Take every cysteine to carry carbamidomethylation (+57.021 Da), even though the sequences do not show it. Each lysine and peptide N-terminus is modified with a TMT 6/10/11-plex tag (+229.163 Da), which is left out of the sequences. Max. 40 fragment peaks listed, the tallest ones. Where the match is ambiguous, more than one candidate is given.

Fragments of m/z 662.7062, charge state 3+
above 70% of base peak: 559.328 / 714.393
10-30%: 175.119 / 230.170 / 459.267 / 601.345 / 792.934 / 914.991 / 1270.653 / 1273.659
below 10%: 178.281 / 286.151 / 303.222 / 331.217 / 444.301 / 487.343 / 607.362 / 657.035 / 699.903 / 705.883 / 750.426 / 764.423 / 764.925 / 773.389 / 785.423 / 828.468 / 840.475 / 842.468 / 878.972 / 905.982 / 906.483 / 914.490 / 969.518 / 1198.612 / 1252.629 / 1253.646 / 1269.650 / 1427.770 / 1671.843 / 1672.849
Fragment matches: y1 (175.119), tag ion (230.170), y2-NH3 (286.151), a1 (303.222), b1 (331.217), b2 (444.301), y4 (459.267), b3 (559.328), y9++ (601.345), b7++ (607.362), parent-NH3+++ (657.035), b9++ (699.903), y11-NH3++ (705.883), y11++ (714.393), b10++ (764.423), b10++ M+1 (764.925), y7 (773.389), b5 (785.423), b11++ (792.934), PEAKGQ internal (840.475), b12++ (842.468), y11 (1427.770)
Likeliest peptide: TLDPEAKGQEGVQR (very high, 99%)
Molecular formula: C79[13C]8H146N22[15N]2O28
Monoisotopic mass: 1985.0947 Da
Matched intensity: 71%
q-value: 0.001
Protein: Complement C3 (C3, A0A8C0NYP3)
Position in protein: 996-1009
Neutral mass: 1985.097 Da
Stretches of unproven order: P4-E5, A6-K7, G8-Q9

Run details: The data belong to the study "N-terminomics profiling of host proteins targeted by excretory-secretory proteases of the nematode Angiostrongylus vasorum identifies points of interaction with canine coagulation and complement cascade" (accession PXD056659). The study's record names Canis lupus familiaris and Angiostrongylus vasorum. Conditions of this sample: material: serum; health: healthy; tmt channels: Angiostrongylus vasorum ESP-treated and PBS control, 5 dogs each; extract: post-polymer N-terminal peptides (TAILS). Digested with trypsin. Data were collected with HCD fragmentation on Orbitrap Fusion Lumos.